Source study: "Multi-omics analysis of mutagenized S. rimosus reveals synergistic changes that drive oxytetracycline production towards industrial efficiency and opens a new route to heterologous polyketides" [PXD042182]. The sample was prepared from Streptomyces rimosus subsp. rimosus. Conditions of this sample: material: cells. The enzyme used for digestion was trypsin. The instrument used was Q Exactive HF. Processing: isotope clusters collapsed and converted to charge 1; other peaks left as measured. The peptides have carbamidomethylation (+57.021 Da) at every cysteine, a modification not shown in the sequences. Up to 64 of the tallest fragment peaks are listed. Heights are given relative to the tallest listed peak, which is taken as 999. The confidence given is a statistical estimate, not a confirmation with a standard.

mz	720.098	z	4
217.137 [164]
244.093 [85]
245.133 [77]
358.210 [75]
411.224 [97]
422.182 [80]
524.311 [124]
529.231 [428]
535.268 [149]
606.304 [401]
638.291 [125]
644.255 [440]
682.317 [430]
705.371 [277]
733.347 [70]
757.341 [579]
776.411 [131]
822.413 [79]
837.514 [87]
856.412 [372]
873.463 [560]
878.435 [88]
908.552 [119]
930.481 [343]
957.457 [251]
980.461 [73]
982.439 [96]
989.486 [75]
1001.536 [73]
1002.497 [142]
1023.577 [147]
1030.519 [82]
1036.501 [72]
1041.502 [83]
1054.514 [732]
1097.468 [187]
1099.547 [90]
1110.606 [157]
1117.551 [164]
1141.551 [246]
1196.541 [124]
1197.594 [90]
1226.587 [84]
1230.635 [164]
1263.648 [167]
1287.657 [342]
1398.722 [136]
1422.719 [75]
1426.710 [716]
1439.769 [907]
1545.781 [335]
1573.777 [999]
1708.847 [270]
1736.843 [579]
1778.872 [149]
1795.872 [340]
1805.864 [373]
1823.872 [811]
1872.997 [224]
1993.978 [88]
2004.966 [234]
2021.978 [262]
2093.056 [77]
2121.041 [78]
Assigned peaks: 529.23 [y4] | 644.26 [y5 +D] | 757.34 [y6 +L] | 856.41 [y7 +V] | 957.46 [y8 +T] | 1054.51 [y9 +P] | 1141.55 [y10 +S] | 682.32 [b6] | 1263.65 [b12] | 1426.71 [b13 +Y] | 1573.78 [b14 +F] | 1736.84 [b15 +Y] | 1823.87 [b16 +S] | 2021.98 [b18 +PT] | 2121.04 [b19 +V] | 1036.50 [y9-H2O] | 1805.86 [b16-H2O] | 2004.97 [b18-NH3] | 1398.72 [a13] | 1545.78 [a14] | 1708.85 [a15] | 1795.87 [a16] | 1993.98 [a18] | 2093.06 [a19]
Plausible peptides:
* RPEPSDVRPATGYFYSPTVLDGCHR - 0.90
Molecular formula: C126H189N37O39S
Theoretical neutral mass: 2876.3664 Da
Explained intensity: 58%
Bonds covered: 11 of 24
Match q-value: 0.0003
Protein: Betaine aldehyde dehydrogenase (gbsA2, A0ABY3Z0N0)
Organism: Streptomyces rimosus
Neutral mass: 2876.363 Da
Residues the ladder does not order: R1-D6, V7-G12, G22-R25